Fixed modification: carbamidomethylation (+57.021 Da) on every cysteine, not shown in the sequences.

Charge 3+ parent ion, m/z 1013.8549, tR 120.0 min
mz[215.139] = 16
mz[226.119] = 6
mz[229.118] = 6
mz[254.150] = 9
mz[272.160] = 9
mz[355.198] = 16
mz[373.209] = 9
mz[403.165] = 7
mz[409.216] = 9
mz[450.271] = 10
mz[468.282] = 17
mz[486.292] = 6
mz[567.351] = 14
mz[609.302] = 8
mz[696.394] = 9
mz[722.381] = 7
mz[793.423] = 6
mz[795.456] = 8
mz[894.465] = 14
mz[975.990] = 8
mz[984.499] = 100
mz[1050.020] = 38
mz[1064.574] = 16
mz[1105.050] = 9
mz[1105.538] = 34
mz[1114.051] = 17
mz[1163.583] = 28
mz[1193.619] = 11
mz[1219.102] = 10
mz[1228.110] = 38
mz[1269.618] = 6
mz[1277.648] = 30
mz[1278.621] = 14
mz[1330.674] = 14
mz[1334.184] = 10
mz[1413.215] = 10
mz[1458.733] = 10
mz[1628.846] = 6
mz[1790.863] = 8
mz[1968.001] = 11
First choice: TIGTLVEVQMPQNGIQHEGITALAESFR 0.99
Monoisotopic mass: 3038.5495 Da
Matched intensity: 93%
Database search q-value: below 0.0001
Species: Nematostella vectensis
Annotated peaks:
y3	409.22
y5	609.30
y6	722.38
y7	793.42
y8	894.47
y10	1064.57
y11	1193.62
y12	1330.67
y13	1458.73
y15	1628.85
y18	1968.00
y18 2+	984.50
y19 2+	1050.02
y20 2+	1114.05
y21 2+	1163.58
y22 2+	1228.11
y23 2+	1277.65
y24 2+	1334.18
y26 2+	1413.22
b2	215.14
b3	272.16
b4	373.21
b5	486.29
y18-NH3 2+	975.99
y20-H2O 2+	1105.05
y20-NH3 2+	1105.54
y22-H2O 2+	1219.10
b3-H2O	254.15
b4-H2O	355.20
b5-H2O	468.28
b6-H2O	567.35
b7-H2O	696.39
b8-H2O	795.46
internal-PQ	226.12
internal-VE	229.12

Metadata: The sample under study is from Nematostella vectensis. enzyme=trypsin. Instrument and fragmentation method: Q Exactive, HCD.